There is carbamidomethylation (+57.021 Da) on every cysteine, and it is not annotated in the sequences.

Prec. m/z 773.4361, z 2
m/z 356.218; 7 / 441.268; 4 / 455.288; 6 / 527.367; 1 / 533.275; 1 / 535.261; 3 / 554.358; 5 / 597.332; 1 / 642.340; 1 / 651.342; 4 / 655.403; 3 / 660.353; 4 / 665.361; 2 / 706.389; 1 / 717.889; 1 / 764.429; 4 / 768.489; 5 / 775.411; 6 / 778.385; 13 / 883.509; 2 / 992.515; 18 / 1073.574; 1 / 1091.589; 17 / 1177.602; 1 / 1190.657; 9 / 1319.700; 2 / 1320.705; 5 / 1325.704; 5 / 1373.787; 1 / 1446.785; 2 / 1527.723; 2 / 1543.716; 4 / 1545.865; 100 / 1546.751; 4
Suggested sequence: LLEVLISK[+86.0368]QDSSK
Reliability: less likely, 25%
Could also be: LLEVLISKQDSSK[+86.0368] - less likely, 15%; none of these - about even, 60%
Matched peaks (best match):
m/z 356.218; 7 b3 / 441.268; 4 unassigned / 455.288; 6 b4 / 527.367; 1 unassigned / 533.275; 1 unassigned / 535.261; 3 unassigned / 554.358; 5 unassigned / 597.332; 1 unassigned / 642.340; 1 unassigned / 651.342; 4 y11-H2O(2+) / 655.403; 3 unassigned / 660.353; 4 y11(2+) / 665.361; 2 unassigned / 706.389; 1 unassigned / 717.889; 1 unassigned / 764.429; 4 precursor-H2O(2+) / 768.489; 5 b7 / 775.411; 6 unassigned / 778.385; 13 y6 / 883.509; 2 unassigned / 992.515; 18 unassigned / 1073.574; 1 y9-H2O / 1091.589; 17 y9 / 1177.602; 1 unassigned / 1190.657; 9 y10 / 1319.700; 2 y11 / 1320.705; 5 unassigned / 1325.704; 5 unassigned / 1373.787; 1 unassigned / 1446.785; 2 unassigned / 1527.723; 2 unassigned / 1543.716; 4 unassigned / 1545.865; 100 precursor / 1546.751; 4 unassigned

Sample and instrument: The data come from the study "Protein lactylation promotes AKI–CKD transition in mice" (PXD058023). The sample under study is from Mus musculus. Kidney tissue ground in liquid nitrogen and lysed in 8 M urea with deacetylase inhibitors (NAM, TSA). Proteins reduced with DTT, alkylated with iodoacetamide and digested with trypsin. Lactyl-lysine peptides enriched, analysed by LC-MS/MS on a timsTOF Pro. Conditions of this sample: material: kidney. Proteins were digested with trypsin. Which instrument? timsTOF Pro. Processing: isotope clusters collapsed and converted to charge 1; other peaks left as measured.